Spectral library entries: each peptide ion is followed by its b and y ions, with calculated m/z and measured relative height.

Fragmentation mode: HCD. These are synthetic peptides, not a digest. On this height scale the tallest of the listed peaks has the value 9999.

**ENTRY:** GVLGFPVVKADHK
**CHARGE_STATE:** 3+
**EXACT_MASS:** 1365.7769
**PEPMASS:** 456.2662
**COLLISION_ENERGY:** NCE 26
	(147.113 m/z, 435) (y1)
	(157.097 m/z, 2165) (b2)
	(270.181 m/z, 464) (b3)
	(284.172 m/z, 2180) (y2)
	(327.203 m/z, 59) (b4)
	(399.199 m/z, 36) (y3)
	(447.264 m/z, 6030) (y8^2+)
	(470.236 m/z, 278) (y4)
	(520.798 m/z, 1737) (y9^2+)
	(542.313 m/z, 150) (b11^2+)
	(549.309 m/z, 6274) (y10^2+)
	(598.331 m/z, 428) (y5)
	(605.851 m/z, 9999) (y11^2+)
	(697.399 m/z, 542) (y6)
	(796.468 m/z, 358) (y7)
	(893.520 m/z, 1792) (y8)
	(1083.620 m/z, 60) (b11)

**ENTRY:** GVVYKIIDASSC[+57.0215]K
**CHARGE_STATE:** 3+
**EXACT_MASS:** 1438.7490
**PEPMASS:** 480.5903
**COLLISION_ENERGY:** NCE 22
	(147.113 m/z, 197) (y1)
	(157.097 m/z, 1848) (b2)
	(256.166 m/z, 499) (b3)
	(276.626 m/z, 133) (y5^2+)
	(387.250 m/z, 71) (b7^2+)
	(390.681 m/z, 64) (y7^2+)
	(394.175 m/z, 254) (y3)
	(419.229 m/z, 74) (b4)
	(444.763 m/z, 76) (b8^2+)
	(511.271 m/z, 1316) (y9^2+)
	(552.245 m/z, 688) (y5)
	(592.803 m/z, 3942) (y10^2+)
	(642.337 m/z, 9999) (y11^2+)
	(660.408 m/z, 616) (b6)
	(667.272 m/z, 1243) (y6)
	(773.492 m/z, 155) (b7)
	(780.356 m/z, 759) (y7)
	(888.519 m/z, 235) (b8)
	(893.440 m/z, 858) (y8)
	(1021.535 m/z, 184) (y9)

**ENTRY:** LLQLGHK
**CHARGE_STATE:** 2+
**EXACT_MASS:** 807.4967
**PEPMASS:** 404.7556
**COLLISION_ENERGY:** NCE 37
	(147.113 m/z, 6249) (y1)
	(227.175 m/z, 2827) (b2)
	(284.172 m/z, 8070) (y2)
	(341.193 m/z, 9999) (y3)
	(348.214 m/z, 398) (y6^2+)
	(355.234 m/z, 1162) (b3)
	(454.277 m/z, 7367) (y4)
	(582.336 m/z, 3029) (y5)
	(695.420 m/z, 4077) (y6)

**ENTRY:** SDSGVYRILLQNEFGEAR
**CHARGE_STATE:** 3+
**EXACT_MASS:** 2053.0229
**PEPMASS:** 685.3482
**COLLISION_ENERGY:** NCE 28
	(175.119 m/z, 974) (y1)
	(203.066 m/z, 6830) (b2)
	(246.156 m/z, 3532) (y2)
	(290.098 m/z, 1343) (b3)
	(290.148 m/z, 240) (y5^2+)
	(347.120 m/z, 1301) (b4)
	(375.199 m/z, 571) (y3)
	(383.180 m/z, 951) (b7^2+)
	(411.691 m/z, 198) (y7^2+)
	(432.220 m/z, 5908) (y4)
	(439.722 m/z, 1063) (b8^2+)
	(446.188 m/z, 1277) (b5)
	(475.720 m/z, 570) (y8^2+)
	(496.264 m/z, 1185) (b9^2+)
	(532.262 m/z, 481) (y9^2+)
	(552.806 m/z, 569) (b10^2+)
	(579.289 m/z, 9999) (y5)
	(609.251 m/z, 109) (b6)
	(616.835 m/z, 397) (b11^2+)
	(673.857 m/z, 388) (b12^2+)
	(708.331 m/z, 3425) (y6)
	(723.397 m/z, 1598) (y12^2+)
	(738.378 m/z, 857) (b13^2+)
	(765.353 m/z, 1399) (b7)
	(804.928 m/z, 9867) (y13^2+)
	(822.374 m/z, 7221) (y7)
	(854.462 m/z, 2214) (y14^2+)
	(878.437 m/z, 2469) (b8)
	(882.973 m/z, 5400) (y15^2+)
	(926.489 m/z, 9691) (y16^2+)
	(950.433 m/z, 3615) (y8)
	(984.003 m/z, 604) (y17^2+)
	(991.521 m/z, 3842) (b9)
	(1063.517 m/z, 2154) (y9)
	(1104.605 m/z, 2783) (b10)
	(1176.601 m/z, 239) (y10)
	(1232.663 m/z, 831) (b11)
	(1289.685 m/z, 103) (y11)
	(1346.706 m/z, 225) (b12)
	(1475.749 m/z, 214) (b13)

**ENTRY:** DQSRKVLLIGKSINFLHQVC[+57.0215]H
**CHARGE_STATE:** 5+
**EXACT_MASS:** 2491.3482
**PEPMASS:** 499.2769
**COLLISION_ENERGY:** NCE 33
	(156.077 m/z, 9999) (y1)
	(244.093 m/z, 1764) (b2)
	(244.117 m/z, 156) (b4^2+)
	(272.121 m/z, 328) (y4^2+)
	(308.164 m/z, 239) (b5^2+)
	(316.107 m/z, 3073) (y2)
	(331.125 m/z, 95) (b3)
	(340.650 m/z, 2607) (y5^2+)
	(357.698 m/z, 2472) (b6^2+)
	(397.192 m/z, 603) (y6^2+)
	(414.240 m/z, 1514) (b7^2+)
	(415.176 m/z, 2018) (y3)
	(442.602 m/z, 369) (b12^3+)
	(461.571 m/z, 661) (y11^3+)
	(470.727 m/z, 769) (y7^2+)
	(470.782 m/z, 1113) (b8^2+)
	(480.296 m/z, 94) (b13^3+)
	(480.579 m/z, 1745) (y12^3+)
	(487.226 m/z, 331) (b4)
	(518.273 m/z, 3047) (y13^3+)
	(527.324 m/z, 475) (b9^2+)
	(527.748 m/z, 3540) (y8^2+)
	(543.234 m/z, 1783) (y4)
	(555.835 m/z, 281) (b10^2+)
	(555.968 m/z, 2207) (y14^3+)
	(567.333 m/z, 276) (b15^3+)
	(584.290 m/z, 892) (y9^2+)
	(593.663 m/z, 1135) (y15^3+)
	(605.028 m/z, 144) (b16^3+)
	(615.321 m/z, 1896) (b5)
	(619.883 m/z, 792) (b11^2+)
	(627.806 m/z, 3020) (y10^2+)
	(650.714 m/z, 416) (b17^3+)
	(663.399 m/z, 455) (b12^2+)
	(680.293 m/z, 2707) (y5)
	(691.854 m/z, 476) (y11^2+)
	(693.401 m/z, 337) (b18^3+)
	(714.389 m/z, 810) (b6)
	(719.941 m/z, 121) (b13^2+)
	(720.364 m/z, 2580) (y12^2+)
	(726.423 m/z, 114) (b19^3+)
	(776.906 m/z, 823) (y13^2+)
	(793.377 m/z, 630) (y6)
	(827.473 m/z, 497) (b7)
	(833.448 m/z, 227) (y14^2+)
	(850.496 m/z, 433) (b15^2+)
	(907.038 m/z, 364) (b16^2+)
	(939.525 m/z, 133) (y16^2+)
	(940.557 m/z, 282) (b8)
	(1053.641 m/z, 180) (b9)
	(1054.489 m/z, 253) (y8)

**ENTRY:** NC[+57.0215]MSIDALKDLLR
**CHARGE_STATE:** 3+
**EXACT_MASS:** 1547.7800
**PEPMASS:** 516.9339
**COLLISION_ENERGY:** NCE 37
	(175.119 m/z, 9999) (y1)
	(401.287 m/z, 5356) (y3)
	(414.769 m/z, 2416) (y7^2+)
	(472.282 m/z, 4599) (y8^2+)
	(516.314 m/z, 5649) (y4)
	(528.824 m/z, 2477) (y9^2+)
	(572.340 m/z, 5000) (y10^2+)
	(644.409 m/z, 5126) (y5)
	(757.493 m/z, 3254) (y6)
	(828.530 m/z, 2427) (y7)
	(943.557 m/z, 7094) (y8)

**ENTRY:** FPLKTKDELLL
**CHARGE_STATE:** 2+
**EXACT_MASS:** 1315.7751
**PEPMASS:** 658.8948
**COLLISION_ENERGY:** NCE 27
	(132.102 m/z, 460) (y1)
	(245.128 m/z, 996) (b2)
	(245.186 m/z, 1216) (y2)
	(358.213 m/z, 1173) (b3)
	(536.805 m/z, 2214) (b9^2+)
	(585.361 m/z, 2309) (y10^2+)
	(593.348 m/z, 9999) (b10^2+)
	(831.482 m/z, 597) (y7)
	(959.577 m/z, 1269) (y8)

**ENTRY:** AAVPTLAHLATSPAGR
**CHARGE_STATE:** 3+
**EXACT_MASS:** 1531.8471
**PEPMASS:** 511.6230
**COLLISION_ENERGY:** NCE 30
	(143.081 m/z, 1593) (b2)
	(175.119 m/z, 176) (y1)
	(200.619 m/z, 278) (y4^2+)
	(242.150 m/z, 886) (b3)
	(303.178 m/z, 32) (y3)
	(339.203 m/z, 56) (b4)
	(400.230 m/z, 898) (y4)
	(455.249 m/z, 944) (y9^2+)
	(487.262 m/z, 787) (y5)
	(490.767 m/z, 472) (y10^2+)
	(547.309 m/z, 1029) (y11^2+)
	(588.310 m/z, 1754) (y6)
	(597.833 m/z, 1564) (y12^2+)
	(646.359 m/z, 9999) (y13^2+)
	(659.347 m/z, 2956) (y7)
	(695.894 m/z, 810) (y14^2+)
	(731.412 m/z, 135) (y15^2+)
	(772.431 m/z, 2112) (y8)
	(909.490 m/z, 1540) (y9)
	(980.527 m/z, 701) (y10)
	(1093.611 m/z, 160) (y11)
	(1194.659 m/z, 62) (y12)

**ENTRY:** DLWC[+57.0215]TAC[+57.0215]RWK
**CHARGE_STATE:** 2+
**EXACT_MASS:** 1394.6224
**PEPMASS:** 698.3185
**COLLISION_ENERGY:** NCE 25
	(147.113 m/z, 723) (y1)
	(229.118 m/z, 1063) (b2)
	(333.192 m/z, 835) (y2)
	(415.198 m/z, 1684) (b3)
	(489.293 m/z, 855) (y3)
	(491.223 m/z, 2071) (y7^2+)
	(532.226 m/z, 251) (b8^2+)
	(575.228 m/z, 301) (b4)
	(584.263 m/z, 9999) (y8^2+)
	(625.266 m/z, 164) (b9^2+)
	(640.805 m/z, 4526) (y9^2+)
	(649.324 m/z, 1474) (y4)
	(720.361 m/z, 2001) (y5)
	(747.313 m/z, 161) (b6)
	(821.409 m/z, 3759) (y6)
	(907.344 m/z, 151) (b7)
	(981.439 m/z, 5288) (y7)
	(1063.445 m/z, 1067) (b8)
	(1167.519 m/z, 1196) (y8)
	(1249.524 m/z, 840) (b9)

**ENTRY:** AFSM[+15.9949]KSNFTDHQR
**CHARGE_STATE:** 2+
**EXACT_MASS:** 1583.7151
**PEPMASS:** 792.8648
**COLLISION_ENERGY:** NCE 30
	(175.119 m/z, 2119) (y1)
	(219.113 m/z, 2392) (b2)
	(303.178 m/z, 1235) (y2)
	(306.145 m/z, 1533) (b3)
	(440.236 m/z, 9999) (y3)
	(555.263 m/z, 1965) (y4)
	(566.778 m/z, 1262) (y9^2+)
	(640.296 m/z, 2715) (y10^2+)
	(656.311 m/z, 2380) (y5)
	(683.812 m/z, 3921) (y11^2+)
	(757.346 m/z, 1329) (y12^2+)
	(803.379 m/z, 1783) (y6)
	(917.422 m/z, 3618) (y7)
	(1004.454 m/z, 9921) (y8)
	(1132.549 m/z, 2937) (y9)

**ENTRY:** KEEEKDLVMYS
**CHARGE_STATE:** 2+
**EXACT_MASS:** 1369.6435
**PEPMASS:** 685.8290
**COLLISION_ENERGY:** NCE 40
	(106.050 m/z, 854) (y1)
	(258.145 m/z, 3055) (b2)
	(269.113 m/z, 9999) (y2)
	(380.180 m/z, 1625) (b6^2+)
	(387.187 m/z, 2574) (b3)
	(400.154 m/z, 319) (y3)
	(428.218 m/z, 551) (y7^2+)
	(436.722 m/z, 1564) (b7^2+)
	(486.256 m/z, 1402) (b8^2+)
	(516.230 m/z, 2564) (b4)
	(551.776 m/z, 190) (b9^2+)
	(644.325 m/z, 3198) (b5)
	(759.352 m/z, 2857) (b6)
	(855.428 m/z, 461) (y7)
	(872.436 m/z, 2451) (b7)
	(971.504 m/z, 2004) (b8)
	(1102.545 m/z, 759) (b9)

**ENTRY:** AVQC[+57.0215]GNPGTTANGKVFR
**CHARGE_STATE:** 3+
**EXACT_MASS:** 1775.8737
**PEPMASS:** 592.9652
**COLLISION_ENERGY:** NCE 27
	(171.113 m/z, 2102) (b2)
	(175.119 m/z, 1485) (y1)
	(299.171 m/z, 1066) (b3)
	(396.230 m/z, 302) (y7^2+)
	(421.256 m/z, 267) (y3)
	(446.754 m/z, 422) (y8^2+)
	(459.202 m/z, 413) (b4)
	(525.788 m/z, 399) (y10^2+)
	(549.351 m/z, 264) (y4)
	(574.315 m/z, 9999) (y11^2+)
	(606.372 m/z, 419) (y5)
	(631.336 m/z, 657) (y12^2+)
	(659.847 m/z, 3415) (y13^2+)
	(720.415 m/z, 595) (y6)
	(739.862 m/z, 6796) (y14^2+)
	(791.452 m/z, 388) (y7)
	(801.888 m/z, 1593) (b16^2+)
	(803.891 m/z, 5800) (y15^2+)
	(892.500 m/z, 493) (y8)
	(993.548 m/z, 424) (y9)
	(1147.622 m/z, 1240) (y11)

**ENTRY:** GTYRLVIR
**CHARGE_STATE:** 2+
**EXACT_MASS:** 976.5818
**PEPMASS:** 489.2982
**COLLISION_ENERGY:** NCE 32
	(159.076 m/z, 1200) (b2)
	(175.119 m/z, 9999) (y1)
	(288.203 m/z, 1349) (y2)
	(296.166 m/z, 78) (b5^2+)
	(328.732 m/z, 381) (y5^2+)
	(345.700 m/z, 410) (b6^2+)
	(387.271 m/z, 1959) (y3)
	(410.264 m/z, 818) (y6^2+)
	(460.787 m/z, 144) (y7^2+)
	(478.241 m/z, 1498) (b4)
	(500.355 m/z, 4855) (y4)
	(591.325 m/z, 1070) (b5)
	(690.393 m/z, 4953) (b6)
	(803.477 m/z, 6274) (b7)
	(819.520 m/z, 74) (y6)